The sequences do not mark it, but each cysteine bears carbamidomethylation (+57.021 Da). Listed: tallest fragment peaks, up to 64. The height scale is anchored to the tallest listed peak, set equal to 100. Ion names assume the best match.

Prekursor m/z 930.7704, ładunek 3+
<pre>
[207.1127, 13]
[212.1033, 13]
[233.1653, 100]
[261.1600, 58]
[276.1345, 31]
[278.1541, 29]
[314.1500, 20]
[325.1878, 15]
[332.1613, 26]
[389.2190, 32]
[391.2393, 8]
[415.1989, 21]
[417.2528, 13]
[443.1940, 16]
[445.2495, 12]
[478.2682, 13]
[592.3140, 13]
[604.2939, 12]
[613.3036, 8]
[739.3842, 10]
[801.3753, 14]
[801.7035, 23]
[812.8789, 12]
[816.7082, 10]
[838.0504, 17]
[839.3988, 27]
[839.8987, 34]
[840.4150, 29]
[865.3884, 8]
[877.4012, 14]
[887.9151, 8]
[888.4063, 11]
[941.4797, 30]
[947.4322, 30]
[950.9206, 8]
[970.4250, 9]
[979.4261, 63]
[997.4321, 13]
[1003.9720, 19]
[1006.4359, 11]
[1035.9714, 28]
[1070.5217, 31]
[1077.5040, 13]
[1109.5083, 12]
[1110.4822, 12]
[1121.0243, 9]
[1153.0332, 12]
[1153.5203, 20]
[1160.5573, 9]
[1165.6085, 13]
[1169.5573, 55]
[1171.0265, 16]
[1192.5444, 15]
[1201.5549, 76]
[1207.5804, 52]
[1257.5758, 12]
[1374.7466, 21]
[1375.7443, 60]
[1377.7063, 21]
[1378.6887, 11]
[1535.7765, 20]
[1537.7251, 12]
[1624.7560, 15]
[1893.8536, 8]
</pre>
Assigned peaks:
- a2, 233.1653
- y21^2+, 1201.5549
- y17^2+, 979.4261
- b2, 261.1600
- y21-CH4SO^2+, 1169.5573
- y10, 1207.5804
- b3, 389.2190
- int FQ, 276.1345
- y9, 1070.5217
- y17-CH4SO^2+, 947.4322
- y8, 941.4797
- y2, 278.1541
- y18^2+, 1035.9714
- int PSF, 332.1613
- int PSF-H2O, 314.1500
- y18-CH4SO^2+, 1003.9720
- y21-H2O^2+, 1192.5444
- y14, 1624.7560
- y15^2+, 877.4012
- y5, 592.3140
- y4, 478.2682
- y19-CH4SO^2+, 1077.5040
- y19^2+, 1109.5083
- y20^2+, 1153.0332
- y13, 1537.7251
- int PSFL, 445.2495
- y10^2+, 604.2939
- y14^2+, 812.8789
- y6, 739.3842
- y20-CH4SO^2+, 1121.0243
- y17-H2O^2+, 970.4250
- y16^2+, 950.9206
- y3, 391.2393
- y17-CH4SO, 1893.8536
Sequences that fit:
1) LFQPSFLGM[Oxidation]ESCGIHETTFNSIMK	almost certain
Modifications: oxidation on M9 | Elemental formula: C123H188N30O38S3 | Explained intensity: 63% | Bonds covered: 18 of 23 | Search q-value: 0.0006 | Cleavage: one end was not made by the enzyme | Order not shown by the fragments: L1-F2, C12-I14, M23-K24

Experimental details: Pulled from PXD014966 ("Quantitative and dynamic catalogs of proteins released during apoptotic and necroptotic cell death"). Sampled organism(s): Homo sapiens. The sample: time: 7 h; method: label-free. The digestion used trypsin. Note that fragmentation was by HCD.